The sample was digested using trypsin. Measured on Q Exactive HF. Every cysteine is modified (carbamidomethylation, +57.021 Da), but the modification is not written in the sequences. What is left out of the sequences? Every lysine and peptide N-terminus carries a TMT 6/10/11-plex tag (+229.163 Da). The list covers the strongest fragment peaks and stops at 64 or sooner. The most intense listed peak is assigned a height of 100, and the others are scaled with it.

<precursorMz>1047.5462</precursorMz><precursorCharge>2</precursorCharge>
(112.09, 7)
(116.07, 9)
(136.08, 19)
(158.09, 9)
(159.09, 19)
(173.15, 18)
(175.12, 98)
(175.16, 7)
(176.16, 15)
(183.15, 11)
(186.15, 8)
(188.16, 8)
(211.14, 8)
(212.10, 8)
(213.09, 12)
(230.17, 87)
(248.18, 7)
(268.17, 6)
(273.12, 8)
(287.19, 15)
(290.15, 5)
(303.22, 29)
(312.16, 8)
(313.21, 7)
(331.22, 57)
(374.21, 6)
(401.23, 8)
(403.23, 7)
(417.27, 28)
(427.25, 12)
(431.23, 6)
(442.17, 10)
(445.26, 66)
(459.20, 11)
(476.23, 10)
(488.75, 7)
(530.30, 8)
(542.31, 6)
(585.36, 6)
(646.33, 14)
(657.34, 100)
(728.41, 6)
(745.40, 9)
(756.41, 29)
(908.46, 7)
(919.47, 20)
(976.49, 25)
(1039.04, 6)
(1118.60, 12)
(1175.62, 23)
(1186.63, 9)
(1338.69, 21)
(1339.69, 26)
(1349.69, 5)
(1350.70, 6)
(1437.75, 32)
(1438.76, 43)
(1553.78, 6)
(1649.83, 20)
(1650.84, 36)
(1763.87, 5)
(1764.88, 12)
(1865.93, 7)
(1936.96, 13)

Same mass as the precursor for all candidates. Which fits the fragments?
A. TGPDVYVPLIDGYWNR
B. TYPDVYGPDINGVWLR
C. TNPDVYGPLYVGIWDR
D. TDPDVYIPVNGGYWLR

C, that is, TNPDVYGPLYVGIWDR. Matches among the b and y ions: 3 for A, 4 for B, 21 for C and 3 for D.

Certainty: confident
Assignments:
m/z 112.09: R-NH3 immonium
m/z 136.08: Y immonium
m/z 158.09: y1-NH3
m/z 159.09: W immonium
m/z 175.12: y1
m/z 183.15: PL-CO internal
m/z 211.14: PL internal
m/z 212.10: NP internal
m/z 213.09: PD internal
m/z 230.17: whole tag
m/z 268.17: GPL internal
m/z 273.12: y2-NH3
m/z 290.15: y2
m/z 303.22: a1
m/z 312.16: PDV internal
m/z 331.22: b1
m/z 374.21: PLY internal
m/z 417.27: a2
m/z 427.25: b2-H2O
m/z 431.23: YGPL internal
m/z 445.26: b2
m/z 459.20: y3-NH3
m/z 476.23: y3
m/z 530.30: PLYVG internal
m/z 542.31: b3
m/z 646.33: y5
m/z 657.34: b4
m/z 728.41: a5
m/z 745.40: y6
m/z 756.41: b5
m/z 908.46: y7
m/z 919.47: b6
m/z 976.49: b7
m/z 1039.04: prec-NH3++
m/z 1118.60: y9
m/z 1175.62: y10
m/z 1186.63: b9
m/z 1338.69: y11
m/z 1339.69: y11 13C
m/z 1349.69: b10
m/z 1350.70: b10 13C
m/z 1437.75: y12
m/z 1438.76: y12 13C
m/z 1649.83: y14
m/z 1650.84: y14 13C
m/z 1763.87: y15